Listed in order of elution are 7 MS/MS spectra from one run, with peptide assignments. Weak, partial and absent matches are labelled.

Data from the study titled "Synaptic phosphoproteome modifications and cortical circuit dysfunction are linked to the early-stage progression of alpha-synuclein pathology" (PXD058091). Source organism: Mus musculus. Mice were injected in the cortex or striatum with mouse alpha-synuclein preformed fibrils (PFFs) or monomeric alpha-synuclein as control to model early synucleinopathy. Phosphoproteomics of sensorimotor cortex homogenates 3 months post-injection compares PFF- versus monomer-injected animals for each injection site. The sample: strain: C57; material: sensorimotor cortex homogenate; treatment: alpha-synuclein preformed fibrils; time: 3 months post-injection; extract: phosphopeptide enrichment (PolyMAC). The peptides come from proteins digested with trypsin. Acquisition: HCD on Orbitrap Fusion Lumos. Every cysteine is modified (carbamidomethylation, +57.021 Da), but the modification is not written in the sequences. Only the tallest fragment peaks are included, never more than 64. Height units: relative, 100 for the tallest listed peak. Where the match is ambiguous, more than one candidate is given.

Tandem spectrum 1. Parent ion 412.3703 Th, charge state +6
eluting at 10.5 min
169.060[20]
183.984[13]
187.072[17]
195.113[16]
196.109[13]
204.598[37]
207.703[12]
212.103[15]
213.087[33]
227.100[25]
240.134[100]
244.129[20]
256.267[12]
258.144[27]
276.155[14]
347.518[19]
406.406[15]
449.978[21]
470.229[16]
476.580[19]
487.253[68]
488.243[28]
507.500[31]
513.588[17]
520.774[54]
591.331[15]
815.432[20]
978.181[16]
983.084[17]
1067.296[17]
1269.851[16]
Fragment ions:
y(2) +EK: 276.155
y(4) +PN: 487.253
y(4)(2+): 244.129
y(9)(2+): 520.774
y(9)(3+): 347.518
y(13)(3+): 476.580
b(2) +EG: 187.072
y(2)-H2O: 258.144
y(4)-NH3: 470.229
b(2)-H2O: 169.060
Sequence: EGEKPDEKESGDKPEAQKPNEK
Confidence: 0.60

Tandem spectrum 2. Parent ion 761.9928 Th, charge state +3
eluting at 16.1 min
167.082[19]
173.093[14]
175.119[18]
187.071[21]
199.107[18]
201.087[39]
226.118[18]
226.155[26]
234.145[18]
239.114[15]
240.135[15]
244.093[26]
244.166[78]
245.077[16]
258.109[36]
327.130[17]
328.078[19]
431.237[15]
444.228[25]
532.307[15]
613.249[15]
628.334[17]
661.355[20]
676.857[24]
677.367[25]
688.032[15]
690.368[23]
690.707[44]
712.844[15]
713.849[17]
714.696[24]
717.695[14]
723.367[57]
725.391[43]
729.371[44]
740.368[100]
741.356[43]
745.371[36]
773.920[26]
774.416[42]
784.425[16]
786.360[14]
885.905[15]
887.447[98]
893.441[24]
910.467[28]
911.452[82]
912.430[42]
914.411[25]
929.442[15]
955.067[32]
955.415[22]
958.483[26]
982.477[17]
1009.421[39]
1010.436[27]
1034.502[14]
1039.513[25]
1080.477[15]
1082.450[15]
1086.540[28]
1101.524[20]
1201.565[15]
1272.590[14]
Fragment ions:
y(5): 532.307
y(6) +E: 661.355
y(8) +PE: 887.447
y(8)(2+): 444.228
y(9) +A: 958.483
y(11) +GA: 1086.540
y(12) +D: 1201.565
y(13) +A: 1272.590
b(3) +AGE: 258.109
y(19)-H3PO4(2+): 885.905
y(20)-H3PO4(2+): 929.442
Sequence: AGEASAES[Phospho]TGAADGAAPEEGEAKK
Confidence: 0.50
Next best: AGEASAEST[Phospho]GAADGAAPEEGEAKK, 0.25; AGEAS[Phospho]AESTGAADGAAPEEGEAKK, 0.15

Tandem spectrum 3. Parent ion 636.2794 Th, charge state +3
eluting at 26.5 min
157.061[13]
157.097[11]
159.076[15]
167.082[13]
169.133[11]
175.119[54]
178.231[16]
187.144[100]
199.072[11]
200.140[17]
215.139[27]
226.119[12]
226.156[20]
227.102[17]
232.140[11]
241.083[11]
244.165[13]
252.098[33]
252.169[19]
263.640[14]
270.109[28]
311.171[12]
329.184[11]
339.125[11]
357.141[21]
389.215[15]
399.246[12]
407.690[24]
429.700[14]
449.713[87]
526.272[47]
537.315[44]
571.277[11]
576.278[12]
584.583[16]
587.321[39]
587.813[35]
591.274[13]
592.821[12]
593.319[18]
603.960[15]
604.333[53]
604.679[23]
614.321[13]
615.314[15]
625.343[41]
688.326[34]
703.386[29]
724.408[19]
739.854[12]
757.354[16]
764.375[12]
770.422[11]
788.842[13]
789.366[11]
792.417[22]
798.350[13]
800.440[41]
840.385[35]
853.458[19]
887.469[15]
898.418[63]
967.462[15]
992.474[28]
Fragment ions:
y(1) +R: 175.119
y(2) +G: 232.140
y(5) +TEE: 591.274
y(6) +P: 688.326
b(2) +TL: 215.139
y(7)-H3PO4: 757.354
y(8)-H3PO4(2+): 429.700
b(14)-H3PO4(2+): 789.366
a(2): 187.144
Sequence: TLEAKS[Phospho]IQTS[Phospho]PTEEGR
Confidence: 0.75
Next best: TLEAKSIQT[Phospho]S[Phospho]PTEEGR, 0.10

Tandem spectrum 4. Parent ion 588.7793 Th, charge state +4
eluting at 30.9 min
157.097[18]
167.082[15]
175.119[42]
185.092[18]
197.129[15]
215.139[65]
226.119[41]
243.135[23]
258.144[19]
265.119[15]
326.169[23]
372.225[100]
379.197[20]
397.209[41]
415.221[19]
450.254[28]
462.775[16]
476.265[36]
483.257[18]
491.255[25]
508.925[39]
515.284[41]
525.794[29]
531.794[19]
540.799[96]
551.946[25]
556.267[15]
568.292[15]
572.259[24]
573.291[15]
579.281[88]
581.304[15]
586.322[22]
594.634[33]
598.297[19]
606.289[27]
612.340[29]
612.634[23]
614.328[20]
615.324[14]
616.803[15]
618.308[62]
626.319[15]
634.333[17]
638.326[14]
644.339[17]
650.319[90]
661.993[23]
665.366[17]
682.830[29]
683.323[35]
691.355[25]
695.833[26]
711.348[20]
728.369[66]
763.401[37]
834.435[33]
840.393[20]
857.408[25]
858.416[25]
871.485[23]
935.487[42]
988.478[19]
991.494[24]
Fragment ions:
y(5): 614.328
y(6) +N: 728.369
y(7) +E: 857.408
b(3) +DKK: 372.225
b(8): 991.494
b(12)(2+): 682.830
y(2)-NH3: 258.144
y(4)-NH3: 483.257
y(6)-NH3: 711.348
y(7)-NH3: 840.393
b(2)-H2O: 226.119
b(11)-H2O(2+): 616.803
y(7) 13C: 858.416
Sequence: DKKS[Phospho]PLIESTANMENNQPQK
Confidence: 0.80
Another precursor seems to contribute: EITALAPSTM[Oxidation]K, 2+, precursor 589.31. Ions: b(2) 243.135, b(4) 415.221, y(5) 579.281, y(6) 650.319, y(7) 763.401, y(9) 935.487

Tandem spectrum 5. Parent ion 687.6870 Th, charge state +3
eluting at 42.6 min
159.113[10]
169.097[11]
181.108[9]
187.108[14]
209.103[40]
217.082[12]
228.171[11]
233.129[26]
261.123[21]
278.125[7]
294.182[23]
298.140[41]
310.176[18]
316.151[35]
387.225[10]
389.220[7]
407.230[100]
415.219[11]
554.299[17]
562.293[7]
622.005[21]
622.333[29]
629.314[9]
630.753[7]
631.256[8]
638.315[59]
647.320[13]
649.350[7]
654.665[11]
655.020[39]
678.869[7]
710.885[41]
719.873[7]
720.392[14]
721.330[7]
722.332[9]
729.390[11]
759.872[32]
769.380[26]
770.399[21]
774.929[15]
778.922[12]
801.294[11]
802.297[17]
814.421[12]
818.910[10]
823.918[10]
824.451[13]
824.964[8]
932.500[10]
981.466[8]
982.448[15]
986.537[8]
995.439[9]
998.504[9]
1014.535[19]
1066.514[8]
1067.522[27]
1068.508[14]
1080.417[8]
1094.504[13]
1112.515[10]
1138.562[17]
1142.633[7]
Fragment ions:
y(2) +YK: 310.176
y(3) +P: 407.230
y(12)(2+): 759.872
y(13)(2+) +K: 823.918
y(16)(3+) +SEV: 654.665
b(2) +VS: 187.108
b(3) +E: 316.151
b(4) +V: 415.219
y(3)-H2O: 389.220
y(12)-H3PO4(2+): 710.885
y(13)-H3PO4(2+): 774.929
y(16)-H3PO4(2+): 932.500
b(2)-H2O: 169.097
b(3)-H2O: 298.140
b(12)-H3PO4(2+): 678.869
b(13)-H3PO4(2+): 729.390
b(13)-H2O(2+): 769.380
b(14)-H3PO4(2+): 778.922
b(14)-H2O(2+): 818.910
a(2): 159.113
a(4): 387.225
p-H3PO4(3+): 655.020
internal-SE: 217.082
internal-VK: 228.171
internal-PY-CO: 233.129
internal-PY: 261.123
Sequence: VSEVKPTYRNS[Phospho]ITVPYK
Confidence: 0.70
Next best: VSEVKPT[Phospho]YRNSITVPYK, 0.25

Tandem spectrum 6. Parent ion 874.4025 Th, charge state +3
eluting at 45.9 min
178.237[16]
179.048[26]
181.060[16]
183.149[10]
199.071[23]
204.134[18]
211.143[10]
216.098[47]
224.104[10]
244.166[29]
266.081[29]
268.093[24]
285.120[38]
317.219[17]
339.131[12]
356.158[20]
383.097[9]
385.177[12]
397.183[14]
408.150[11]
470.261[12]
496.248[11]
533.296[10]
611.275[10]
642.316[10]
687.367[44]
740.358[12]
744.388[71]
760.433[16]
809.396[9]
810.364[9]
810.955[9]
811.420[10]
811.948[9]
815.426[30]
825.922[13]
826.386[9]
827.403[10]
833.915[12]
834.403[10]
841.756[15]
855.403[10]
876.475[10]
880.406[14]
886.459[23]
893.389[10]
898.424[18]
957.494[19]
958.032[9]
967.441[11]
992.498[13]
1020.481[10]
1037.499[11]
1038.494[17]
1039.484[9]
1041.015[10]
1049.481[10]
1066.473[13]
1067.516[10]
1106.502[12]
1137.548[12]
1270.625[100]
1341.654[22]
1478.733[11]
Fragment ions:
y(2) +GK: 204.134
y(3) +L: 317.219
y(5) +SE: 533.296
y(7) +PG: 687.367
y(8) +G: 744.388
y(9) +A: 815.426
y(10) +A: 886.459
y(11) +A: 957.494
y(14) +PSE: 1270.625
y(15) +A: 1341.654
y(16) +H: 1478.733
y(18)(2+) +ST: 833.915
y(22)(2+): 1041.015
b(2) +SQ: 216.098
b(3) +S[Phospho]: 383.097
b(2)-NH3: 199.071
b(3)-H3PO4: 285.120
b(4)-H3PO4: 356.158
b(21)-H3PO4(2+): 967.441
b(23)-H3PO4(2+): 1039.484
internal-STHA: 397.183
Sequence: SQS[Phospho]ASSIDVSTHAPSEAAAGPGSELGK
Confidence: 0.80
Next best: SQSAS[Phospho]SIDVSTHAPSEAAAGPGSELGK, 0.05

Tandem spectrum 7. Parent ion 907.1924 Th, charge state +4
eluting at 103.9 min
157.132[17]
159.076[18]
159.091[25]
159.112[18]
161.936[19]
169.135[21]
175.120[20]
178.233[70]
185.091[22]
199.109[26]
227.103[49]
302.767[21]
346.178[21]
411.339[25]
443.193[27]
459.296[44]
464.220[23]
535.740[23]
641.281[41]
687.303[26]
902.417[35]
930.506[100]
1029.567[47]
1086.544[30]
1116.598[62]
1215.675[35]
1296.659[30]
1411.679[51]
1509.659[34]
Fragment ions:
y(4): 459.296
y(8): 930.506
y(9) +V: 1029.567
y(10) +S: 1116.598
y(11) +V: 1215.675
b(2) +TG: 159.076
b(12)(2+): 641.281
b(14) +LD: 1509.659
b(7)-H3PO4: 687.303
b(11)-H3PO4(2+): 535.740
b(13)-H3PO4: 1296.659
b(14)-H3PO4: 1411.679
internal-PS: 185.091
internal-PE-CO: 199.109
internal-PE: 227.103
immonium W: 159.091
Sequence: TGS[Phospho]ESSRPNTALLDPSSPEFSAVVSVGDWLQAIK
Confidence: 0.30
Next best: TGSES[Phospho]SRPNTALLDPSSPEFSAVVSVGDWLQAIK, 0.25; TGSESS[Phospho]RPNTALLDPSSPEFSAVVSVGDWLQAIK, 0.25